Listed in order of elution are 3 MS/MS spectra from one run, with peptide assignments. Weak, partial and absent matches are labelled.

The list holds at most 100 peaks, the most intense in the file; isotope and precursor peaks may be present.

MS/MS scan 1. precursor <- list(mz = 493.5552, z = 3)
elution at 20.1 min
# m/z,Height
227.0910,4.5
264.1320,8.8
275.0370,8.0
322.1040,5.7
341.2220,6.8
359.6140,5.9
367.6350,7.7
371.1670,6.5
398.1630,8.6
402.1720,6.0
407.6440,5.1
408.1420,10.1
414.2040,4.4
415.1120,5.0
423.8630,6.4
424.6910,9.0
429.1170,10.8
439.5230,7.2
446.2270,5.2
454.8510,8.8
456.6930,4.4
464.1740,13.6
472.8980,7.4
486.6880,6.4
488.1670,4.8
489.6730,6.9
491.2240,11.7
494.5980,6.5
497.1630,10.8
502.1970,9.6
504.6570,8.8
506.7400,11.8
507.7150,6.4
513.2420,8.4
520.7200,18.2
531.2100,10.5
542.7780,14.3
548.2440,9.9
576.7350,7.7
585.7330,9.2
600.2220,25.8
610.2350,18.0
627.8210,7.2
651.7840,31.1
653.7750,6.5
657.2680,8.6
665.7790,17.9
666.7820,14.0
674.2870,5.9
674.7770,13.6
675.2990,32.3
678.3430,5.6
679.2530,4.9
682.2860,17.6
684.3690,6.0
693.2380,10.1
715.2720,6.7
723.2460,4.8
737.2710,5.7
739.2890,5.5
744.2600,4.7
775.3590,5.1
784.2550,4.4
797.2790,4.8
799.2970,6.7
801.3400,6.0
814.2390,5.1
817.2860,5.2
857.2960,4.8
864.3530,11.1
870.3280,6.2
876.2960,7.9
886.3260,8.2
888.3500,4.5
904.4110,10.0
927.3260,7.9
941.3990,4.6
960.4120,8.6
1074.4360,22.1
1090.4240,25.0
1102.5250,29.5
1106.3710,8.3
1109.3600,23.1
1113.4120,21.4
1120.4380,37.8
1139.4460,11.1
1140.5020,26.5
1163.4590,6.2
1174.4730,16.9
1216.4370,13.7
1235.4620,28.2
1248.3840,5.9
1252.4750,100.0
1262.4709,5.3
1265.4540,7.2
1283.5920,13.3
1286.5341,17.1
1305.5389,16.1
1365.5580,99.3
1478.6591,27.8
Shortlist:
  ILNEM(ox)RDQYEK, carrying an aluminium ion in place of three protons (+23.958 Da) at an undetermined site (confidence 0.90)
Explained peaks:
- y9, 1252.4750
- y10, 1365.5580
- y8-CH4SO, 1074.4360
- b8 2+, 520.7200
- b7 2+, 456.6930

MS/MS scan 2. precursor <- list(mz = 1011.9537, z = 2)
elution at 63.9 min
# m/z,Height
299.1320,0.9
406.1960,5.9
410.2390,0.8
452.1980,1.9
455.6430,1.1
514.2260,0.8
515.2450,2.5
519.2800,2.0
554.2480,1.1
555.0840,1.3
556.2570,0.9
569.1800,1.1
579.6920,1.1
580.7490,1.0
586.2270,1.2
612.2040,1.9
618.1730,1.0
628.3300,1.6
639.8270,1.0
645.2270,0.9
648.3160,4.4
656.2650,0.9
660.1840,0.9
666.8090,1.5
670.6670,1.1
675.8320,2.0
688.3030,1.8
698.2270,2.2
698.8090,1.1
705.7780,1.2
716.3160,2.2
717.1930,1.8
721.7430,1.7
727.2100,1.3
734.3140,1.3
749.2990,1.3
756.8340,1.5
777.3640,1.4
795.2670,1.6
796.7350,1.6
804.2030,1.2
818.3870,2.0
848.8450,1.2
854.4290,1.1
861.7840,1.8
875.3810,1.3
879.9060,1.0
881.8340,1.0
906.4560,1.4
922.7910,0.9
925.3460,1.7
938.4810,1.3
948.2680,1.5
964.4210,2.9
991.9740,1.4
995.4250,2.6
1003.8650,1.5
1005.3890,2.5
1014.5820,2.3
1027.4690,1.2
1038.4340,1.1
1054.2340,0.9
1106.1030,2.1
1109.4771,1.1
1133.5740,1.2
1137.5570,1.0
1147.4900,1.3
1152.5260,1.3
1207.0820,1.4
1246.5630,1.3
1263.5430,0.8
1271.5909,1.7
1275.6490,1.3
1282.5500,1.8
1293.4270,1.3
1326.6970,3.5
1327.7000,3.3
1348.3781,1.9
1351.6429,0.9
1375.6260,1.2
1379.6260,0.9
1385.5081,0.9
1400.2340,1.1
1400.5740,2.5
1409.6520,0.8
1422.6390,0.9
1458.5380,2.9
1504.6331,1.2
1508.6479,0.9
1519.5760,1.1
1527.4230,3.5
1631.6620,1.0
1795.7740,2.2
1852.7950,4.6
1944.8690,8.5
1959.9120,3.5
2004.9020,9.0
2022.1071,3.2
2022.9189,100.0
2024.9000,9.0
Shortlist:
  VAGTGEGGLEEM(ox)VEELN(deam)SGK (confidence 0.65)
Explained peaks:
- prec, 2022.9189
- y4, 406.1960
- y18, 1852.7950
- y6, 648.3160
- b6, 515.2450
- y17, 1795.7740
- y5, 519.2800
- y7, 777.3640
- b13, 1246.5630
- y10, 1152.5260
- b12, 1147.4900
- b14, 1375.6260
- b15, 1504.6331
- b7-H2O, 554.2480
- y14, 1508.6479
- y11-H2O, 1263.5430

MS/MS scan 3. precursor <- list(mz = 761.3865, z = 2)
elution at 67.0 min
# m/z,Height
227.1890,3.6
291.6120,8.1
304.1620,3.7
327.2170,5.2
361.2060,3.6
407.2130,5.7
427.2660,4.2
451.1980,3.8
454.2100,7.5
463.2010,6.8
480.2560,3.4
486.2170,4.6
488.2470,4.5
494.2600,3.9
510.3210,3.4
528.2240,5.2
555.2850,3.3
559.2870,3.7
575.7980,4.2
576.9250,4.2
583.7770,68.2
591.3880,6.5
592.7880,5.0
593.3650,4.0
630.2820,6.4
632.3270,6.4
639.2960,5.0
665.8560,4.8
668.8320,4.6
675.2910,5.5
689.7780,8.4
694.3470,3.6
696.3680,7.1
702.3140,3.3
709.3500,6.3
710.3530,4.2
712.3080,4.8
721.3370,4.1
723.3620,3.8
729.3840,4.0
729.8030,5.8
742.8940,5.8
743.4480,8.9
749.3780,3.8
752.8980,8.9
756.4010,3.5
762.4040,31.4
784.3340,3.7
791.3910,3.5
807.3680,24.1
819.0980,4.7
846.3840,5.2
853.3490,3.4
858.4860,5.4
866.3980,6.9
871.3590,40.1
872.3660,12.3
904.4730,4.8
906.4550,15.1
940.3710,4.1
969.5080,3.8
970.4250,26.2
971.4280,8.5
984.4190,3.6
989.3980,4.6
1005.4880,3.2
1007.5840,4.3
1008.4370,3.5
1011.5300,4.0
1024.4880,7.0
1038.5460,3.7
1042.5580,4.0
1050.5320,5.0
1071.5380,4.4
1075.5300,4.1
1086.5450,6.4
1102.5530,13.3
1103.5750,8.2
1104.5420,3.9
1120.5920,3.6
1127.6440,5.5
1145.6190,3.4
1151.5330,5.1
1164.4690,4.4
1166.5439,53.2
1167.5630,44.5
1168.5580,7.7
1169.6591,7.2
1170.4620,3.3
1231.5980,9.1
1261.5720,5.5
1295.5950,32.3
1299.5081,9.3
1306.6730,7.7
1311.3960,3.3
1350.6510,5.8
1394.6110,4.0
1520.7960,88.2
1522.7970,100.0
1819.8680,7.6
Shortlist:
  LLEPVVSMSDM(diox)LR (confidence 0.50)
  LLEPVVSM(diox)SDMLR (confidence 0.35)
Protein match: Vacuolar protein sorting-associated protein 4B (VPS4B, O75351)
Explained peaks, assuming the first:
- y10 2+, 583.7770
- y10, 1166.5439
- y7, 871.3590
- y11, 1295.5950
- y8, 970.4250
- y7 isotope, 872.3660
- y8 isotope, 971.4280
- y11-H2O 2+, 639.2960
- b10, 1071.5380
- y6, 784.3340
- y7-H2O, 853.3490

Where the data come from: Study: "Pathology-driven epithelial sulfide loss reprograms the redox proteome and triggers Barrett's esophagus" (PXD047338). The sample analysed here came from Homo sapiens. Biopsies lysed in HEN buffer with NBF-Cl; persulfidated proteins enriched (dimedone-based switch) or total proteome after methanol/chloroform precipitation; trypsin digestion, HLB desalting; nanoLC C18 gradient, timsTOF Pro 2 PASEF DDA; PEAKS Online. Experimental condition: material: esophageal biopsy. The digest was prepared with trypsin. Instrument used: timsTOF Pro 2.